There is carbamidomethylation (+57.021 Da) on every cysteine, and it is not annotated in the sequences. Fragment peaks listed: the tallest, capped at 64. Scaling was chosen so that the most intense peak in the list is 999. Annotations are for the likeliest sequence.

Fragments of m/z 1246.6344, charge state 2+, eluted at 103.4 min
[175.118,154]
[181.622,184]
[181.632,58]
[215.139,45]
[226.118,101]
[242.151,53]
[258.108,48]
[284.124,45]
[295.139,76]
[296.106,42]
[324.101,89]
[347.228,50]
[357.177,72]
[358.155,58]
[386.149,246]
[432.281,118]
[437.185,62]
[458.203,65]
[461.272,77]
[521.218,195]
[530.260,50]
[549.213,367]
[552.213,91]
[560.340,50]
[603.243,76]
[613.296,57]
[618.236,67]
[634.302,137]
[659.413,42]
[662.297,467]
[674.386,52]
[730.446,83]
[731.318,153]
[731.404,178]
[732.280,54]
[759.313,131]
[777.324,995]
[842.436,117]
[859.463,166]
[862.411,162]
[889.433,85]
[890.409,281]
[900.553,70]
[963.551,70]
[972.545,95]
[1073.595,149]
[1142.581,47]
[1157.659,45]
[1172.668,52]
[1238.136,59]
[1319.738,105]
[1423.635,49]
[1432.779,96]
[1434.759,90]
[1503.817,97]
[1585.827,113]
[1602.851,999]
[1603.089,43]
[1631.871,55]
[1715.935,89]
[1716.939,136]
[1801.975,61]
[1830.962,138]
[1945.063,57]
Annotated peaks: 215.139 TL internal, 226.118 b3, 242.151 LQ internal, 284.124 PAD internal, 296.106 CY-CO internal, 324.101 CY internal, 347.228 y3, 358.155 a4, 386.149 b4, 437.185 CYI internal, 461.272 y4, 521.218 a5, 530.260 PADFV internal, 549.213 b5, 552.213 CYID internal, 560.340 y5, 634.302 a6, 662.297 b6, 674.386 y6, 731.404 y7, 759.313 b7-H2O, 777.324 b7, 842.436 y8-NH3, 859.463 y8, 862.411 a8, 890.409 b8, 972.545 y9, 1073.595 y10, 1172.668 y11, 1319.738 y12, 1434.759 y13, 1585.827 y15-NH3, 1602.851 y15, 1715.935 y16, 1716.939 y16 13C, 1830.962 y17
Match: PGACYIDIPADFVTLQGNVNSIK, probability 0.99
Mods: only the fixed ones | Molecular formula: C111H174N28O35S | Monoisotopic mass: 2491.2417 Da | Bond coverage: 17 of 22 | Measured neutral mass: 2491.254 Da

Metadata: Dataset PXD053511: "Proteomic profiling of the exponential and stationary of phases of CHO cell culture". Sample organism: Cricetulus griseus. Conditions of this sample: strain: CHO-K1GS (non-antibody producing); material: cell pellet; medium: CD FortiCHO with 4 mM L-glutamine; treatment: cycloheximide before harvest; dose: 100 µg/ml for 5 min; time: 96 h (exponential phase). The protein sample was treated with trypsin for digestion. Instrument and fragmentation method: Orbitrap Eclipse, HCD.